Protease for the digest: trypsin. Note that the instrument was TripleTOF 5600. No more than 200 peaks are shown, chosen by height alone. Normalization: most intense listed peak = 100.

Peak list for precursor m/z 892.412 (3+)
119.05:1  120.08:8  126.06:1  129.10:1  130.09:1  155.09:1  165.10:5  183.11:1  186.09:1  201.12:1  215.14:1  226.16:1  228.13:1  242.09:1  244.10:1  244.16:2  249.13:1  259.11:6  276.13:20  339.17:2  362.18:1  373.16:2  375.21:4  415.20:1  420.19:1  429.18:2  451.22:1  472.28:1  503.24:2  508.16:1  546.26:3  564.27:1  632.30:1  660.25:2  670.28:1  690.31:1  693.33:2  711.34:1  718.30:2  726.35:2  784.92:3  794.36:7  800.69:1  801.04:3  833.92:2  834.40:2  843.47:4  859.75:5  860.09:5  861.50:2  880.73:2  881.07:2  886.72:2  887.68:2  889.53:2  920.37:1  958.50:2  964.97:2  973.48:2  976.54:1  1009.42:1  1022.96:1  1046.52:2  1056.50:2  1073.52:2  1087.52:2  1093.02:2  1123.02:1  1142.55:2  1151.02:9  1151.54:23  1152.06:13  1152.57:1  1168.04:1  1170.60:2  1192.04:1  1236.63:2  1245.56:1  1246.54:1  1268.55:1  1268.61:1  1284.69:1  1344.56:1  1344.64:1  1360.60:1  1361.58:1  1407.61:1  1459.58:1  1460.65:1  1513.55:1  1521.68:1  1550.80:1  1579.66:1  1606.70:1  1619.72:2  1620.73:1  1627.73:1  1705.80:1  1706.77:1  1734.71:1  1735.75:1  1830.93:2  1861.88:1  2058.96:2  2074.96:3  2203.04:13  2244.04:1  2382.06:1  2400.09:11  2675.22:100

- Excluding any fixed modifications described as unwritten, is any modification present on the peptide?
  Yes, this peptide has phosphorylation on S20.

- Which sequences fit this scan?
  FQVGAEDFDERIPDDFVRQS[Phospho]PK
Confidence: almost certain, 99%
Other candidates: none close

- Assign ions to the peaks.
  244.16	y2
1056.50	y8
1268.55	y10
964.97	y15²⁺
2244.04	y18
1151.02	y19²⁺
2400.09	y20
276.13	b2
375.21	b3
632.30	b6
1009.42	b9
1619.72	b14
129.10	y1-H2O
130.09	y1-NH3
843.47	y7-H3PO4
958.50	y8-H3PO4
1170.60	y10-H3PO4
784.92	y13-H3PO4²⁺
1830.93	y15-H3PO4
973.48	y16-H3PO4²⁺
2074.96	y17-H3PO4
1073.52	y18-H3PO4²⁺
2203.04	y19-H3PO4
2382.06	y20-H2O
1151.54	y20-H3PO4²⁺
1192.04	y20-NH3²⁺
259.11	b2-NH3
415.20	b4-NH3
859.75	p-H3PO4³⁺
886.72	p-NH3³⁺
2675.22	p
228.13	internal QV
120.08	F immonium
1620.73	b14+i

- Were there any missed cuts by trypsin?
  The count is 2, after R11 and R18.

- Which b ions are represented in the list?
  b2, b3, b6, b9 and b14.